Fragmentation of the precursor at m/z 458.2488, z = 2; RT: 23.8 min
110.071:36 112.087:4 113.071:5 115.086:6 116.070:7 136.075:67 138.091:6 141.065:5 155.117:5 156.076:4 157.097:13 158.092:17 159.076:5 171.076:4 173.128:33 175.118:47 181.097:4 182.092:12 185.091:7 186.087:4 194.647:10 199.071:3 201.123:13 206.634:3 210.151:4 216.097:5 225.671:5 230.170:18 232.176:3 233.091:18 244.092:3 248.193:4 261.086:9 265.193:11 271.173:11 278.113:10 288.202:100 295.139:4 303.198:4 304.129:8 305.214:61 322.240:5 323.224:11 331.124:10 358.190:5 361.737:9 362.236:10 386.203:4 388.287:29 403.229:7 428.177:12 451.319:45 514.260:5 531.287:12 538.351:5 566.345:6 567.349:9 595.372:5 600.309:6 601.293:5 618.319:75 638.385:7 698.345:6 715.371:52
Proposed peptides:
- VTPSQDLR (confidence 99%)
Mods: none; Formula: C38H66N12O14; Theoretical neutral mass: 914.4821 Da; Error: +1.0 ppm; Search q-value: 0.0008; Protein match: Beta-1,3-glucosyltransferase (B3glct, Q8BHT6); Residues: 27-34; Taxon: Mus musculus; Neutral mass: 914.483 Da
Peaks accounted for:
110.071 36 ?
112.087 4 immonium R-NH3
113.071 5 ?
115.086 6 ?
116.070 7 ?
136.075 67 ?
138.091 6 ?
141.065 5 ?
155.117 5 ?
156.076 4 ?
157.097 13 PS-CO internal
158.092 17 y1-NH3
159.076 5 ?
171.076 4 ?
173.128 33 a2
175.118 47 y1
181.097 4 ?
182.092 12 ?
185.091 7 PS internal
186.087 4 ?
194.647 10 ?
199.071 3 ?
201.123 13 b2
206.634 3 ?
210.151 4 ?
216.097 5 SQ internal
225.671 5 ?
230.170 18 ?
232.176 3 ?
233.091 18 ?
244.092 3 QD internal
248.193 4 ?
261.086 9 ?
265.193 11 ?
271.173 11 y2-NH3
278.113 10 ?
288.202 100 y2
295.139 4 ?
303.198 4 ?
304.129 8 ?
305.214 61 ?
322.240 5 ?
323.224 11 ?
331.124 10 SQD internal
358.190 5 y6^2+
361.737 9 ?
362.236 10 ?
386.203 4 y3-NH3
388.287 29 ?
403.229 7 y3
428.177 12 PSQD internal
451.319 45 ?
514.260 5 y4-NH3
531.287 12 y4
538.351 5 ?
566.345 6 ?
567.349 9 ?
595.372 5 ?
600.309 6 y5-H2O
601.293 5 y5-NH3
618.319 75 y5
638.385 7 ?
698.345 6 y6-NH3
715.371 52 y6

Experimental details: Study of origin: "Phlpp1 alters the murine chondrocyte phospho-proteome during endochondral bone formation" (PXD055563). The specimen is from Mus musculus. Recorded for this sample: material: chondrocytes; extract: total protein (unenriched); fraction: 12. Digestion: trypsin. Spectra were acquired on Orbitrap Fusion Lumos.